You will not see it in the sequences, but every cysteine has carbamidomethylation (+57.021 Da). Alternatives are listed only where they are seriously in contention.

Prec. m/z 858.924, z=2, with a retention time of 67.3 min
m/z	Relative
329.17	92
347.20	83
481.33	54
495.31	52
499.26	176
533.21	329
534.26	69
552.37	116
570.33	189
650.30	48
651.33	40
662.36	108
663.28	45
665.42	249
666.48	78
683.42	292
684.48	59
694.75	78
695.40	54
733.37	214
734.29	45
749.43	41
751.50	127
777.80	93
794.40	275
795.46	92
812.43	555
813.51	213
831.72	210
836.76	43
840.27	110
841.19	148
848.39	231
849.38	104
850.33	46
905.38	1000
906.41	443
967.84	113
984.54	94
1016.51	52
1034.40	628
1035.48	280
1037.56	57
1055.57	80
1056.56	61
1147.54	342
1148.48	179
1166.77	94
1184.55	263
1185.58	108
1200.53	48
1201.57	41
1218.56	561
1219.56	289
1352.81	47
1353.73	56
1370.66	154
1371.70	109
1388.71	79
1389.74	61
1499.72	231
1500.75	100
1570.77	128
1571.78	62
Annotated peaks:
* 329.17 = b4
* 347.20 = y3
* 481.33 = b5-18
* 499.26 = b5
* 533.21 = y4
* 534.26 = y4 M+1
* 552.37 = b6-18
* 570.33 = b6
* 662.36 = y5
* 663.28 = y5 M+1
* 665.42 = b7-18
* 683.42 = b7
* 684.48 = b7 M+1
* 694.75 = y12(2+)
* 733.37 = y6
* 734.29 = y6 M+1
* 751.50 = y13(2+)
* 794.40 = b8-18
* 812.43 = b8
* 813.51 = b8 M+1
* 848.39 = y7
* 849.38 = y7 M+1
* 905.38 = y8
* 906.41 = y8 M+1
* 984.54 = b10
* 1016.51 = y9-18
* 1034.40 = y9
* 1035.48 = y9 M+1
* 1037.56 = b11-18
* 1055.57 = b11
* 1056.56 = b11 M+1
* 1147.54 = y10
* 1148.48 = y10 M+1
* 1184.55 = b12
* 1185.58 = b12 M+1
* 1200.53 = y11-18
* 1218.56 = y11
* 1219.56 = y11 M+1
* 1353.73 = b13-17
* 1370.66 = b13
* 1371.70 = b13 M+1
* 1388.71 = y12
* 1389.74 = y12 M+1
* 1499.72 = b14
* 1500.75 = b14 M+1
* 1570.77 = b15
* 1571.78 = b15 M+1
Top hit: GSALK(ac)ALEGDAEWEAK
Match probability: 99%
Other candidates: none found
PTMs: acetylation on K5; Molecular formula: C75H117N19O27; Monoisotopic mass: 1715.8366 Da; Share of listed intensity explained: 87%; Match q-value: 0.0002

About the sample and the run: Digest: trypsin. For these measurements the instrument was LTQ Orbitrap Elite and fragmentation was done by CID. The fragment scans are low resolution (about ±0.5 m/z).